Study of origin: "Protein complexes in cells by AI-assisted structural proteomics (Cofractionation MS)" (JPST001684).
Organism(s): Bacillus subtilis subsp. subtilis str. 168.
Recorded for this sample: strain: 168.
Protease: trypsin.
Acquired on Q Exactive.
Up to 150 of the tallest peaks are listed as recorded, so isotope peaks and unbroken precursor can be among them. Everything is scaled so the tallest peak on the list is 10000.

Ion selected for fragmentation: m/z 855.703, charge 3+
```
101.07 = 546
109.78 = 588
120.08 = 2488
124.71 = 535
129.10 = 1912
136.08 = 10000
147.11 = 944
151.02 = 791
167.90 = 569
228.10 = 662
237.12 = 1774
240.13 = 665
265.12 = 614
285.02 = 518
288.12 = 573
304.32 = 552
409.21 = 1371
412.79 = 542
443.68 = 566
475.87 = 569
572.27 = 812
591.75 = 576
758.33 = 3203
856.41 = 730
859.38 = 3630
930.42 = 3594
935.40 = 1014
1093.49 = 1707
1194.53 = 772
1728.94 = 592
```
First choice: EKGETFDQYEGSTYATGEYFDK
Confidence: 90%
Mods: none
Elemental formula: C114H157N25O43
Calculated mass: 2564.0867 Da
Matched intensity: 75%
From protein: Ribonucleoside-diphosphate reductase subunit alpha (nrdE, P50620)
Residues: 509-530
Species: Bacillus subtilis
Order not fixed by the main ion series: E1-Q8, Y9-S12, G17-E18, F20-D21
Identified fragments:
ion	m/z
imm(Q)	101.07
imm(F)	120.08
y1-H2O	129.10
imm(Y)	136.08
y1	147.11
b2-H2O	240.13
y3	409.21
y4	572.27
y6	758.33
y7	859.38
y8	930.42
b8	935.40
y9	1093.49
y10	1194.53